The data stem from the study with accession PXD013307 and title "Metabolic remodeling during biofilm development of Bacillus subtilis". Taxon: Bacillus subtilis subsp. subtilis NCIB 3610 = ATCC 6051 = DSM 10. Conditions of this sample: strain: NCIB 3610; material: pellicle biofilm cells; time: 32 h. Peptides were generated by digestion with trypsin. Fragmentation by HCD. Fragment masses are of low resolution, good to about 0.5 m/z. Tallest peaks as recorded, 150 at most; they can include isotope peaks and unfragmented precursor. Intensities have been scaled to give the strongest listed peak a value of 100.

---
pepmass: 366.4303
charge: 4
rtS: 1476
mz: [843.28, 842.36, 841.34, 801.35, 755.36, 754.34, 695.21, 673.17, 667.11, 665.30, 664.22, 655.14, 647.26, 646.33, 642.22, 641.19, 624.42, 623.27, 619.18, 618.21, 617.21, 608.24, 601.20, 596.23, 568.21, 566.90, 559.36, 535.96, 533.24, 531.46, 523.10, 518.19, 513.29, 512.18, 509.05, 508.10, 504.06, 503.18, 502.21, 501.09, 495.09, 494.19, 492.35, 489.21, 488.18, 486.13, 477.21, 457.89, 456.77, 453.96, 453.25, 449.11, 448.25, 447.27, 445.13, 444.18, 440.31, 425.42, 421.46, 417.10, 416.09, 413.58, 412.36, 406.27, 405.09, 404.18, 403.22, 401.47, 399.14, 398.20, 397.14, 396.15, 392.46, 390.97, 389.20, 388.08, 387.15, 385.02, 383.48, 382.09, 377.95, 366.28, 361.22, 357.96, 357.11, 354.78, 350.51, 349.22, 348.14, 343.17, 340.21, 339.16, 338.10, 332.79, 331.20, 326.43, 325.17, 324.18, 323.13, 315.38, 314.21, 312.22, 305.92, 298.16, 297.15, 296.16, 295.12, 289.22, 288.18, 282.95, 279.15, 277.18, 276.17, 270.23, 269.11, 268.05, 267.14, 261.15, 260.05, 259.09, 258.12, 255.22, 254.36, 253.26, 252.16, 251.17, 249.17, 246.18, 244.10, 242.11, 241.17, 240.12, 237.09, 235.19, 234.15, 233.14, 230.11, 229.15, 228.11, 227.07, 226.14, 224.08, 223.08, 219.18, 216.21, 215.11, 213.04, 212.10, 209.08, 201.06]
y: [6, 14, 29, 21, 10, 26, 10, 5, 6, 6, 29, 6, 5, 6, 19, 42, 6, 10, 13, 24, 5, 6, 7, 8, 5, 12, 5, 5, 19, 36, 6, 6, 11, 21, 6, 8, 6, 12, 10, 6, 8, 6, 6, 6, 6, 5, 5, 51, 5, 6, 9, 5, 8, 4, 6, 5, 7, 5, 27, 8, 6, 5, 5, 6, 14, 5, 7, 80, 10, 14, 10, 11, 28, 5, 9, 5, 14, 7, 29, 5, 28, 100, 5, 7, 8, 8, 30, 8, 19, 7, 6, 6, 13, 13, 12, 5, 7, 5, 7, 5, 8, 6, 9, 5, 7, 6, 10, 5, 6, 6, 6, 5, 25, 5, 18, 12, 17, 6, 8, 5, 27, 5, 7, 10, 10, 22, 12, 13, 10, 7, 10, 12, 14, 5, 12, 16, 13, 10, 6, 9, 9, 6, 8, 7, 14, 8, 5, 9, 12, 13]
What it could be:
  SQDAFLHMKEEK: firm, 99%
Elemental formula: C63H99N17O21S | Error: -0.1 ppm | Explained intensity: 18% | Cleavages seen: 9 of 11 | Species: Bacillus subtilis | Observed mass: 1461.692 Da | Residues whose order the peaks leave open: S1-Q2, E11-K12
Fragment ions:
216.21,b2
276.17,y2
331.20,b3
401.47,y6^2
405.09,y3
457.89,y7^2
531.46,y8^2
533.24,y4
566.90,y9^2
664.22,y5
665.30,y5 iso1
801.35,y6